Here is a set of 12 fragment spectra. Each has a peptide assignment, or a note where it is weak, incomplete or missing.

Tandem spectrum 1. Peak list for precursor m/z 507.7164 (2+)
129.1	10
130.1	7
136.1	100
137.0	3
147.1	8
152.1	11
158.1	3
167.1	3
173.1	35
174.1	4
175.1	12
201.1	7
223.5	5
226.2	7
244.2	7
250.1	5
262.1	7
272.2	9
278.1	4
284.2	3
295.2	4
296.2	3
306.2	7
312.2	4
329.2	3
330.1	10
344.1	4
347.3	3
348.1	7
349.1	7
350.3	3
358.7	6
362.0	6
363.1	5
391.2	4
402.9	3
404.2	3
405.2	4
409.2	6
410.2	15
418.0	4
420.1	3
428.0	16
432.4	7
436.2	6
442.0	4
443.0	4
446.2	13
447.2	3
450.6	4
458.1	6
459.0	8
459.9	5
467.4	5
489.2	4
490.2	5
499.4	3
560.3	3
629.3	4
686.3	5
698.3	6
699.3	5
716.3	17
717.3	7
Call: SLSS(+79.97)NPSSR
Confidence in the match: tentative
Next best: SLS(+79.97)SNPSSR, tentative
Localization is not certain.
Identified fragments (best match):
129.1	10	?
130.1	7	?
136.1	100	?
137.0	3	?
147.1	8	?
152.1	11	?
158.1	3	y1-17
167.1	3	?
173.1	35	a2
174.1	4	?
175.1	12	y1
201.1	7	b2
223.5	5	?
226.2	7	?
244.2	7	?
250.1	5	?
262.1	7	y2
272.2	9	?
278.1	4	?
284.2	3	?
295.2	4	?
296.2	3	?
306.2	7	?
312.2	4	?
329.2	3	?
330.1	10	?
344.1	4	?
347.3	3	?
348.1	7	?
349.1	7	y3
350.3	3	?
358.7	6	?
362.0	6	?
363.1	5	?
391.2	4	?
402.9	3	?
404.2	3	?
405.2	4	?
409.2	6	?
410.2	15	?
418.0	4	?
420.1	3	?
428.0	16	?
432.4	7	?
436.2	6	?
442.0	4	?
443.0	4	?
446.2	13	y4
447.2	3	y4 13C
450.6	4	?
458.1	6	?
459.0	8	?
459.9	5	?
467.4	5	?
489.2	4	?
490.2	5	?
499.4	3	?
560.3	3	y5
629.3	4	y6-98
686.3	5	?
698.3	6	?
699.3	5	?
716.3	17	y7-98
717.3	7	y7-98 13C

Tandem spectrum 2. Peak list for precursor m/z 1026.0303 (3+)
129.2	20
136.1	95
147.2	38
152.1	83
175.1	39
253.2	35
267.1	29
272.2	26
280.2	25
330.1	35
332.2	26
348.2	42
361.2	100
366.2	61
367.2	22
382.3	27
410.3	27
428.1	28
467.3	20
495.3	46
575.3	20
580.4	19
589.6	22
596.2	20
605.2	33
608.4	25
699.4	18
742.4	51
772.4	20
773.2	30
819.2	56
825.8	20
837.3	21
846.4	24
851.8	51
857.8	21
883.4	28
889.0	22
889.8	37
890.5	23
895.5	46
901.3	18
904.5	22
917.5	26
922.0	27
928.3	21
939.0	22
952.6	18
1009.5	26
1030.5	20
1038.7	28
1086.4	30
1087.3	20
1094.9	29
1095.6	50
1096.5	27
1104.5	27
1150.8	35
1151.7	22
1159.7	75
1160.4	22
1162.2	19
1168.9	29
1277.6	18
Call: unknown

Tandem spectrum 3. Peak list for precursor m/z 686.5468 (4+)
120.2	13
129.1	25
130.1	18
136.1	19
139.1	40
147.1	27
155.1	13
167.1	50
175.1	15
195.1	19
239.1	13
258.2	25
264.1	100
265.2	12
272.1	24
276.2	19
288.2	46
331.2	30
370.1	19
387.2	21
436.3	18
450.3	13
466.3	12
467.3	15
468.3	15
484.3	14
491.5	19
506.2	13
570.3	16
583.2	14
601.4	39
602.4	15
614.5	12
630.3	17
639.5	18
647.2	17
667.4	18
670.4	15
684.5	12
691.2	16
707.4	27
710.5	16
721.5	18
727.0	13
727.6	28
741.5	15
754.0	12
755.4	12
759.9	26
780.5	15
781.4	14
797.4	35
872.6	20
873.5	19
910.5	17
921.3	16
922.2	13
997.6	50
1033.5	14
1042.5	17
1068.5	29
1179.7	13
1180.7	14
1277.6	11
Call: MAS(+79.97)PPPSGPPSAAHTPFHQS(+79.97)PVEEK
Confidence in the match: firm
Intensity explained: 44% | Taxon: Mus musculus
Identified fragments:
120.2	13	imm(F)
129.1	25	y1-18
130.1	18	?
136.1	19	?
139.1	40	?
147.1	27	y1
155.1	13	?
167.1	50	?
175.1	15	a2
195.1	19	?
239.1	13	?
258.2	25	y2-18
264.1	100	?
265.2	12	?
272.1	24	b3-98
276.2	19	y2
288.2	46	?
331.2	30	b6^2+
370.1	19	b3
387.2	21	y3-18
436.3	18	?
450.3	13	?
466.3	12	b5-98
467.3	15	b4
468.3	15	?
484.3	14	?
491.5	19	?
506.2	13	y12^3+
570.3	16	b12-18^2+
583.2	14	y5-18
601.4	39	y5
602.4	15	y5 13C
614.5	12	?
630.3	17	?
639.5	18	y10^2+
647.2	17	y17^3+
667.4	18	?
670.4	15	y6-98
684.5	12	?
691.2	16	?
707.4	27	b8-98
710.5	16	?
721.5	18	?
727.0	13	?
727.6	28	y20^3+
741.5	15	?
754.0	12	?
755.4	12	?
759.9	26	y21^3+
780.5	15	y14-98^2+ or b22^3+
781.4	14	?
797.4	35	?
872.6	20	?
873.5	19	?
910.5	17	?
921.3	16	y16^2+ or y17-98^2+
922.2	13	?
997.6	50	?
1033.5	14	y8
1042.5	17	?
1068.5	29	b11-18
1179.7	13	y10-98
1180.7	14	y9
1277.6	11	y10

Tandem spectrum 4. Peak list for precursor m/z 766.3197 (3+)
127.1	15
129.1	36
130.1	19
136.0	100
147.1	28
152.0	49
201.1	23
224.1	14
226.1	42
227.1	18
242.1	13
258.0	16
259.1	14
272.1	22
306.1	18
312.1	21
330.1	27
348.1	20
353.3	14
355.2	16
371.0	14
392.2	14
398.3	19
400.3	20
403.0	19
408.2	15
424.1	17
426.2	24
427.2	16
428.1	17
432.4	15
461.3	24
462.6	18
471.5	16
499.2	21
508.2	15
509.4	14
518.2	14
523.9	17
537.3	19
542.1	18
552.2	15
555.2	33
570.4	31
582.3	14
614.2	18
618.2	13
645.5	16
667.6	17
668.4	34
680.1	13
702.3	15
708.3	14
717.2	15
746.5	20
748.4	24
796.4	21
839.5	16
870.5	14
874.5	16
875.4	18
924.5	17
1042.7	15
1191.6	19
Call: not identified

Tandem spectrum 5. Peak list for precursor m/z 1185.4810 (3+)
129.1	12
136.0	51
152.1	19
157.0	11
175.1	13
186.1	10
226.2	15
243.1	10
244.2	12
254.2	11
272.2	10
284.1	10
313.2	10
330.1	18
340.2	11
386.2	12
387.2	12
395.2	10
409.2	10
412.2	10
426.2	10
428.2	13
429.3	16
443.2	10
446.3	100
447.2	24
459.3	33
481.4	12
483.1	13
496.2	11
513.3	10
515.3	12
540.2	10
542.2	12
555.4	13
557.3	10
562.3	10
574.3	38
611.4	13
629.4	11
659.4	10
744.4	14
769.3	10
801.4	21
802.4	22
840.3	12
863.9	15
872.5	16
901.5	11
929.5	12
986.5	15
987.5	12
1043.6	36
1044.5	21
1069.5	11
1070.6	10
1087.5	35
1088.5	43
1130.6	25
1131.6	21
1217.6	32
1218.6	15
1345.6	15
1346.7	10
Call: unknown

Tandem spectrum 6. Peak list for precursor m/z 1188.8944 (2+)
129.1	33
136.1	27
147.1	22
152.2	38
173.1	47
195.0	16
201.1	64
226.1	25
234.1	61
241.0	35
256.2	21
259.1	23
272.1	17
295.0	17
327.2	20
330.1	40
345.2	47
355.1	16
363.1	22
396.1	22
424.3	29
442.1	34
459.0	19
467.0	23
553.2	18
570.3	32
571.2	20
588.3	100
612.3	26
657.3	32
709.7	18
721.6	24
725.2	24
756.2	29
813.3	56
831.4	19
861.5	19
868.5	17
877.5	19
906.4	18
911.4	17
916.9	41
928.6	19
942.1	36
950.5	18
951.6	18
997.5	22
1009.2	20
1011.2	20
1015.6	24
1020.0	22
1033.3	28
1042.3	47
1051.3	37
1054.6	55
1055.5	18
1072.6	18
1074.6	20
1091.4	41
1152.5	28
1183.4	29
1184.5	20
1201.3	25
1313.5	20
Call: AEEEGGS(+79.97)EEEGS(+79.97)DRS(+79.97)PQESK
Confidence in the match: firm
Intensity explained: 31% | Taxon: Mus musculus
Identified fragments:
129.1	33	y1-18
136.1	27	?
147.1	22	y1
152.2	38	?
173.1	47	a2
195.0	16	?
201.1	64	b2
226.1	25	?
234.1	61	y2
241.0	35	?
256.2	21	?
259.1	23	?
272.1	17	?
295.0	17	?
327.2	20	?
330.1	40	b3
345.2	47	?
355.1	16	?
363.1	22	y3
396.1	22	?
424.3	29	?
442.1	34	?
459.0	19	b4
467.0	23	?
553.2	18	?
570.3	32	?
571.2	20	?
588.3	100	y5
612.3	26	?
657.3	32	y6-98
709.7	18	?
721.6	24	?
725.2	24	?
756.2	29	?
813.3	56	y7-98
831.4	19	?
861.5	19	?
868.5	17	?
877.5	19	?
906.4	18	?
911.4	17	y7
916.9	41	?
928.6	19	y8-98
942.1	36	?
950.5	18	?
951.6	18	?
997.5	22	?
1009.2	20	?
1011.2	20	?
1015.6	24	?
1020.0	22	?
1033.3	28	?
1042.3	47	?
1051.3	37	?
1054.6	55	?
1055.5	18	?
1072.6	18	?
1074.6	20	?
1091.4	41	?
1152.5	28	y10-98
1183.4	29	?
1184.5	20	?
1201.3	25	?
1313.5	20	?

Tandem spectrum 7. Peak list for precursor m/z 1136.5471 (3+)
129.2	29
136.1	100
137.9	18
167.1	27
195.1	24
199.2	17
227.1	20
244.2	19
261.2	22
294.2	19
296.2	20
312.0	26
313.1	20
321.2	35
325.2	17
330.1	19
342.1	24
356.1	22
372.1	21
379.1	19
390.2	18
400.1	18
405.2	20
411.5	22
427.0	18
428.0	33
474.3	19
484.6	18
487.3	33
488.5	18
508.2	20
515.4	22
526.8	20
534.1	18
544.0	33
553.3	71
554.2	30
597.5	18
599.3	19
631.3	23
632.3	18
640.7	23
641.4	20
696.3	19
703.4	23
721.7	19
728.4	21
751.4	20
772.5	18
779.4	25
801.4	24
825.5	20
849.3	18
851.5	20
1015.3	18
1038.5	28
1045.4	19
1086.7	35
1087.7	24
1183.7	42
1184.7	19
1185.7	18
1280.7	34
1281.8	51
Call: unknown

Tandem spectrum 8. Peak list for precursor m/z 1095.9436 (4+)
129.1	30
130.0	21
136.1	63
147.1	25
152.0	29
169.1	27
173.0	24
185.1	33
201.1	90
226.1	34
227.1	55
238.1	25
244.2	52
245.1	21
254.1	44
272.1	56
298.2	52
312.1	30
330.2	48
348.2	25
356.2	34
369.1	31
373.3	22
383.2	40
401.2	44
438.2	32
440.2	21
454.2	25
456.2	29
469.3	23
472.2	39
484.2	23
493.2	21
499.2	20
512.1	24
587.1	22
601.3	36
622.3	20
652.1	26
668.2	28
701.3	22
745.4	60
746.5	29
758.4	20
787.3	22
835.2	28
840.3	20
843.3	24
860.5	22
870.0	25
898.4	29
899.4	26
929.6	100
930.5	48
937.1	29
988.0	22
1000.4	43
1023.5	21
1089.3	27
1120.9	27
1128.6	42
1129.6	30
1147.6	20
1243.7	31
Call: unknown

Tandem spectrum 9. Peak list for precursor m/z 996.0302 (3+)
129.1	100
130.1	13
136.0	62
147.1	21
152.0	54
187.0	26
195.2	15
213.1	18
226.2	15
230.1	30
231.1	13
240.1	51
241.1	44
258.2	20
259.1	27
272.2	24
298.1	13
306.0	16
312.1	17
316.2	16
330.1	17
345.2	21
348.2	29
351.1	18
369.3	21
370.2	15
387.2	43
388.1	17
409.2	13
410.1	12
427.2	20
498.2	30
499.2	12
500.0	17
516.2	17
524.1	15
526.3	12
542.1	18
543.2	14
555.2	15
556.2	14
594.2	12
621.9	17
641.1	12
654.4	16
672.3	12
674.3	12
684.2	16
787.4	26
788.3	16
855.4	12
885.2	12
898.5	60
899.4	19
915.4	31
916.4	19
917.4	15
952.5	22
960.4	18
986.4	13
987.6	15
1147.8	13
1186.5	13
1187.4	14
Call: no reliable match

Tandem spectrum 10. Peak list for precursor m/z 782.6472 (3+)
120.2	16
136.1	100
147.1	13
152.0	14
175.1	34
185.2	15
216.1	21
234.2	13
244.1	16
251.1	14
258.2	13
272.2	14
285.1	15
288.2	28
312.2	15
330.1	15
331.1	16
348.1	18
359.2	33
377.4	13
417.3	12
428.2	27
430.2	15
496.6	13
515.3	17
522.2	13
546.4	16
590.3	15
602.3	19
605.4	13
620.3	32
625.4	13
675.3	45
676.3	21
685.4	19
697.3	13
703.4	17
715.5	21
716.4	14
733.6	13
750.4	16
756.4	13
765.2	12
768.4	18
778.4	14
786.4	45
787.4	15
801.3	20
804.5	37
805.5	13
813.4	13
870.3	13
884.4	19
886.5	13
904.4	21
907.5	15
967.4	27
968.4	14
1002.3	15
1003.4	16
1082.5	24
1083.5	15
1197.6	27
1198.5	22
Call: FRGS(+79.97)GDTSNFDDYEEEEIR
Confidence in the match: tentative
Next best: FRGSGDT(+79.97)SNFDDYEEEEIR, speculative; FRGSGDTS(+79.97)NFDDYEEEEIR, speculative
Localization is not certain.
Taxon: Mus musculus
Identified fragments (best match):
120.2	16	?
136.1	100	imm(Y)
147.1	13	?
152.0	14	?
175.1	34	y1
185.2	15	?
216.1	21	?
234.2	13	?
244.1	16	b5-98^2+
251.1	14	?
258.2	13	?
272.2	14	?
285.1	15	?
288.2	28	y2
312.2	15	?
330.1	15	?
331.1	16	?
348.1	18	?
359.2	33	?
377.4	13	?
417.3	12	y3
428.2	27	?
430.2	15	b4-98
496.6	13	?
515.3	17	?
522.2	13	?
546.4	16	y4
590.3	15	?
602.3	19	b6-98
605.4	13	?
620.3	32	?
625.4	13	?
675.3	45	y5
676.3	21	y5 13C
685.4	19	?
697.3	13	?
703.4	17	b7-98
715.5	21	?
716.4	14	?
733.6	13	?
750.4	16	?
756.4	13	?
765.2	12	?
768.4	18	?
778.4	14	?
786.4	45	y6-18
787.4	15	y6-18 13C
801.3	20	b7
804.5	37	y6
805.5	13	y6 13C
813.4	13	?
870.3	13	b8-18
884.4	19	?
886.5	13	?
904.4	21	b9-98
907.5	15	?
967.4	27	y7
968.4	14	y7 13C
1002.3	15	b9
1003.4	16	?
1082.5	24	y8
1083.5	15	y8 13C
1197.6	27	y9
1198.5	22	y9 13C

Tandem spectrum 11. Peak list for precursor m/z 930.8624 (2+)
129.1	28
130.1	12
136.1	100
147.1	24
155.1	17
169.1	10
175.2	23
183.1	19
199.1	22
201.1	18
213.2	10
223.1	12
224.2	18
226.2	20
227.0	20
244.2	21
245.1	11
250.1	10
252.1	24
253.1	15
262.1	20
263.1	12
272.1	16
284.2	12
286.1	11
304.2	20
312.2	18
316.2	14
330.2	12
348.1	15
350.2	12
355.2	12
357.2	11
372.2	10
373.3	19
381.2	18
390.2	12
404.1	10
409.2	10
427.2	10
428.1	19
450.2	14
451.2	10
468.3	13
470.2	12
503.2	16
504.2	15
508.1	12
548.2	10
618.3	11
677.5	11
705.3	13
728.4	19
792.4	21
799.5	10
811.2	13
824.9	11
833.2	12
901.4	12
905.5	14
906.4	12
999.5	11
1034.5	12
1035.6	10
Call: S(+79.97)LS(+79.97)ESYELSSDLQDK
Confidence in the match: speculative
Next best: SLS(+79.97)ES(+79.97)YELSSDLQDK, speculative; S(+79.97)LSES(+79.97)YELSSDLQDK, speculative; SLSES(+79.97)Y(+79.97)ELSSDLQDK, speculative
Localization is not certain.
Taxon: Mus musculus
Identified fragments (best match):
129.1	28	y1-18
130.1	12	?
136.1	100	imm(Y)
147.1	24	y1
155.1	17	?
169.1	10	?
175.2	23	?
183.1	19	b2-98
199.1	22	?
201.1	18	?
213.2	10	?
223.1	12	?
224.2	18	?
226.2	20	?
227.0	20	?
244.2	21	?
245.1	11	?
250.1	10	?
252.1	24	?
253.1	15	?
262.1	20	y2
263.1	12	?
272.1	16	?
284.2	12	?
286.1	11	?
304.2	20	?
312.2	18	?
316.2	14	?
330.2	12	?
348.1	15	?
350.2	12	b3-98
355.2	12	?
357.2	11	?
372.2	10	y3-18
373.3	19	?
381.2	18	?
390.2	12	y3
404.1	10	?
409.2	10	?
427.2	10	?
428.1	19	?
450.2	14	?
451.2	10	?
468.3	13	?
470.2	12	?
503.2	16	y4
504.2	15	?
508.1	12	?
548.2	10	?
618.3	11	y5
677.5	11	?
705.3	13	y6
728.4	19	?
792.4	21	y7
799.5	10	?
811.2	13	?
824.9	11	?
833.2	12	?
901.4	12	?
905.5	14	y8
906.4	12	?
999.5	11	?
1034.5	12	y9
1035.6	10	?

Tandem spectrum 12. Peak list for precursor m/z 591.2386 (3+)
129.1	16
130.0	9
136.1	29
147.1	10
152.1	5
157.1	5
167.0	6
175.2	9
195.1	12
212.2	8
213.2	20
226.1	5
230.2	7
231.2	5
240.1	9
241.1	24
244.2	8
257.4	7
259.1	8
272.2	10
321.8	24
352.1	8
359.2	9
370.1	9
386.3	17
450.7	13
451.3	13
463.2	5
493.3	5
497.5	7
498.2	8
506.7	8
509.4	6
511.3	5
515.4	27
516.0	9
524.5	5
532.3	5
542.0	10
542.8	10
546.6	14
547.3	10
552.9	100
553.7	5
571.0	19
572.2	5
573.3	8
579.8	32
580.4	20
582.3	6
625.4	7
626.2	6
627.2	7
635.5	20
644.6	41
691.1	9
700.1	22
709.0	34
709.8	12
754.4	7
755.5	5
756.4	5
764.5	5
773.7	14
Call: QEEEEEEEERLS(+79.97)R
Confidence in the match: firm
Intensity explained: 30% | Taxon: Mus musculus
Identified fragments:
129.1	16	?
130.0	9	?
136.1	29	?
147.1	10	?
152.1	5	?
157.1	5	?
167.0	6	?
175.2	9	y1
195.1	12	?
212.2	8	?
213.2	20	?
226.1	5	?
230.2	7	a2
231.2	5	?
240.1	9	b2-18
241.1	24	b2-17
244.2	8	y2-98
257.4	7	?
259.1	8	?
272.2	10	?
321.8	24	?
352.1	8	?
359.2	9	a3
370.1	9	b3-17
386.3	17	y6-98^2+
450.7	13	y7-98^2+
451.3	13	?
463.2	5	?
493.3	5	?
497.5	7	?
498.2	8	b4-18
506.7	8	?
509.4	6	?
511.3	5	?
515.4	27	y8-98^2+
516.0	9	?
524.5	5	?
532.3	5	?
542.0	10	?
542.8	10	?
546.6	14	?
547.3	10	?
552.9	100	?
553.7	5	?
571.0	19	?
572.2	5	?
573.3	8	?
579.8	32	y9-98^2+
580.4	20	?
582.3	6	?
625.4	7	?
626.2	6	?
627.2	7	b5-18
635.5	20	?
644.6	41	y10-98^2+
691.1	9	?
700.1	22	?
709.0	34	y11-98^2+
709.8	12	?
754.4	7	?
755.5	5	?
756.4	5	?
764.5	5	?
773.7	14	?

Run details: The sample was sourced from Mus musculus. Data were collected on Orbitrap Fusion Lumos. MS2 resolution: low (0.5 m/z tolerance).